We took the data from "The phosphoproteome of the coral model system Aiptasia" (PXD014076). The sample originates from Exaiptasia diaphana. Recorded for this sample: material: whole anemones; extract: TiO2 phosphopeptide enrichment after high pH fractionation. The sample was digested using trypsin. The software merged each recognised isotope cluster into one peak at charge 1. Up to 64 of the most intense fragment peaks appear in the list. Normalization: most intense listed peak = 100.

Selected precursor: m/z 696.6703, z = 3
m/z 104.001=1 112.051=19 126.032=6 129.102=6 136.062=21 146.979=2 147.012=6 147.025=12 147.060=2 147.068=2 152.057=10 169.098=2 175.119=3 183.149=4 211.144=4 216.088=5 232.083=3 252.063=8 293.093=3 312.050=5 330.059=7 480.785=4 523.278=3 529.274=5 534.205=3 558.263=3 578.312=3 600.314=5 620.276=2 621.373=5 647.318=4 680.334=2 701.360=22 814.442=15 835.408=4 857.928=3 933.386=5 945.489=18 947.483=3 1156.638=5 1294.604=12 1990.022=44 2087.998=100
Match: RSSYS[Phospho]GSKPIMITAPQER [unlikely]; or RSS[Phospho]YSGSKPIMITAPQER [unlikely]; or RS[Phospho]SYSGSKPIMITAPQER [unlikely]; or RSSYSGS[Phospho]KPIMITAPQER [unlikely]
From protein: Epidermal growth factor receptor kinase substrate 8 (A0A913XRS8)
Location: 876-893
Organism: Exaiptasia diaphana
Measured neutral mass: 2086.989 Da
Peak assignments (best match):
- 175.12: y1
- 523.28: b10-H3PO4^2
- 529.27: y4
- 578.31: y10^2
- 600.31: y5
- 620.28: b6-H3PO4
- 701.36: y6
- 814.44: y7
- 835.41: b8-H3PO4
- 933.39: b8
- 945.49: y8
- 2088.00: precursor